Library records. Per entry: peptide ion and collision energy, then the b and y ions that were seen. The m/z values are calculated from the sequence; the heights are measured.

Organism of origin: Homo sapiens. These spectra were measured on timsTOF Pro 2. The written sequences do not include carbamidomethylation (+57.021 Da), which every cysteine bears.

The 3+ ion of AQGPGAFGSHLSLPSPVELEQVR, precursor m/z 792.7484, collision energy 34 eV
354.177 = 29 "b4"; 402.246 = 41 "y3"; 482.236 = 31 "b6";
485.272 = 36 "y8^2"; 528.788 = 36 "y9^2"; 531.289 = 100 "y4";
555.770 = 46 "b12^2"; 577.314 = 62 "y10^2"; 612.312 = 46 "b13^2";
629.304 = 28 "b7"; 633.856 = 31 "y11^2"; 644.373 = 18 "y5";
660.838 = 9 "b14^2"; 704.354 = 18 "b15^2"; 773.415 = 24 "y6";
845.960 = 27 "y15^2"; 872.484 = 38 "y7"; 910.417 = 12 "b10";
948.005 = 38 "y17^2"; 969.536 = 16 "y8"; 1012.034 = 35 "y19^2";
1056.568 = 24 "y9"; 1060.560 = 28 "y20^2"; 1089.071 = 12 "y21^2";
1153.621 = 21 "y10"; 1223.617 = 22 "b13"; 1504.754 = 14 "b16"

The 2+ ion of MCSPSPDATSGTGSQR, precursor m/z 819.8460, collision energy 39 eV
379.110 = 57 "b3"; 447.231 = 35 "y4"; 476.163 = 65 "b4";
605.300 = 51 "y6"; 692.332 = 63 "y7"; 793.380 = 49 "y8";
846.312 = 100 "b8"; 864.417 = 23 "y9"; 1076.497 = 48 "y11";
1163.529 = 23 "y12"; 1260.582 = 41 "y13"; 1347.614 = 17 "y14"

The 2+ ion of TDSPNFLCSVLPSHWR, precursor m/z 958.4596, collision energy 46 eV
498.257 = 79 "y3"; 662.278 = 74 "b6"; 682.342 = 80 "y5";
775.362 = 49 "b7"; 795.426 = 87 "y6"; 935.393 = 53 "b8";
981.526 = 40 "y8"; 1141.557 = 67 "y9"; 1331.630 = 100 "b12"

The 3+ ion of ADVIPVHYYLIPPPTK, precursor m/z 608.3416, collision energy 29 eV
286.140 = 49 "b3"; 345.213 = 72 "y3"; 399.224 = 36 "b4";
442.266 = 39 "y4"; 539.319 = 100 "y5"; 614.840 = 40 "y10^2";
652.403 = 69 "y6"; 712.900 = 93 "y12^2"; 769.443 = 59 "y13^2";
818.977 = 94 "y14^2"; 876.490 = 65 "y15^2"; 928.550 = 37 "y8";
1058.531 = 40 "b9"; 1091.614 = 21 "y9"; 1171.615 = 23 "b10"